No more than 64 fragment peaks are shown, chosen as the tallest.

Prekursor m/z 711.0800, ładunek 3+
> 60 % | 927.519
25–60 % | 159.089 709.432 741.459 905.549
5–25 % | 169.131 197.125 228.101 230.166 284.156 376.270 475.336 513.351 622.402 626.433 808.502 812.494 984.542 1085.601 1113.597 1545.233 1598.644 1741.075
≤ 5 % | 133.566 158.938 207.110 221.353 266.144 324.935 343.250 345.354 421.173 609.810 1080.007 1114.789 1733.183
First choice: (+229.16)-IGLLDADWIPVSFVK(+229.16) 0.99
Error: -14.7 ppm; Share of listed intensity explained: 83%; Backbone bonds with an ion: 13 of 14; Protein match: Amphoterin-induced protein 2 (Amigo2, Q80ZD9); Protein's organism: Mus musculus; Order taken from the database: G2-L3
Peaks accounted for:
| m/z | ion |
|---|---|
| 927.519 | b7 |
| 709.432 | y4 |
| 159.089 | Imm-W |
| 905.549 | y6 |
| 741.459 | b5 |
| 376.270 | y1 |
| 169.131 | int PV-CO |
| 1113.597 | b8 |
| 475.336 | y2 |
| 513.351 | b3 |
| 622.402 | y3 |
| 230.166 | cleaved tag |
| 812.494 | b6 |
| 808.502 | y5 |
| 1085.601 | a8 |
| 197.125 | int PV |
| 284.156 | int PVS |
| 626.433 | b4 |
| 266.144 | int PVS-H2O |
| 343.250 | b1 |

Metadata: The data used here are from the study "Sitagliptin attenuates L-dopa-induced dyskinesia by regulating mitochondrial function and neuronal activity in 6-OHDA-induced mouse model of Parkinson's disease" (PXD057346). Sampled organism(s): Mus musculus. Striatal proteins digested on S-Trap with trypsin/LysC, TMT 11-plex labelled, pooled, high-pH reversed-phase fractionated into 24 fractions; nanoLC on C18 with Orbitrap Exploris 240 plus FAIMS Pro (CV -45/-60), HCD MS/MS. The sample: run type: fraction series; material: striatum; mixed conditions: vehicle + L-dopa and sitagliptin + L-dopa; fraction: fraction 03. enzyme=trypsin. Instrument: Orbitrap Exploris 240 (fragmentation by HCD).